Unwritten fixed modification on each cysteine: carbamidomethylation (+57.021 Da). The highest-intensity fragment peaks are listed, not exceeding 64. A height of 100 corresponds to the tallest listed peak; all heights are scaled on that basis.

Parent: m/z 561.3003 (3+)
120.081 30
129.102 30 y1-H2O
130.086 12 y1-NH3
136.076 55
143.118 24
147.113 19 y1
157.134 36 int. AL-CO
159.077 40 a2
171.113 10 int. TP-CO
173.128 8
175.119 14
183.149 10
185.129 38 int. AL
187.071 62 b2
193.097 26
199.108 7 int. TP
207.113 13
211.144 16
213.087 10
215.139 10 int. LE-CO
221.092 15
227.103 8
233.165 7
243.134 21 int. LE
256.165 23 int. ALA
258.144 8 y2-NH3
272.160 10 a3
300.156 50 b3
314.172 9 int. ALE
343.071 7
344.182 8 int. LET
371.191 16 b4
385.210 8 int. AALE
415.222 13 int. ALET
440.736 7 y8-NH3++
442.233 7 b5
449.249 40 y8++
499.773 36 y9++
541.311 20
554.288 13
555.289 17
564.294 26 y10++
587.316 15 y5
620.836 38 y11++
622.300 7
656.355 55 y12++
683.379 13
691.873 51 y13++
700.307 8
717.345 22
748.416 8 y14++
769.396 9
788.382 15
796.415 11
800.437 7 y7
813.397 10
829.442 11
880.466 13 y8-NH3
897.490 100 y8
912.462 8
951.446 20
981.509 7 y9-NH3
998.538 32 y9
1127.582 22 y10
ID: DALAALETPGRPSQQK [99%]
Elemental formula: C71H120N22O25; Calculated monoisotopic mass: 1680.8795 Da; Source protein: DNA topoisomerase 2-binding protein 1 (TOPBP1, Q92547); Protein's organism: Homo sapiens; Neutral mass: 1680.879 Da; Residues whose order the peaks leave open: D1-A2, G10-R11, P12-Q15

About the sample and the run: Sample source (organism): Homo sapiens. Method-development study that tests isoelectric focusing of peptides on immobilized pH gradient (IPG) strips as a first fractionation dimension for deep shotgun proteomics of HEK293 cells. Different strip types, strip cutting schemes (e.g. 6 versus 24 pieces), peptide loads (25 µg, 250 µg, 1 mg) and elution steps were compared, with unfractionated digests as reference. Experimental condition: run type: fraction series; strain: HEK293; material: cells; dose: 250 µg peptide; fraction: 05. For digestion, trypsin was used. Peptides were fragmented with HCD.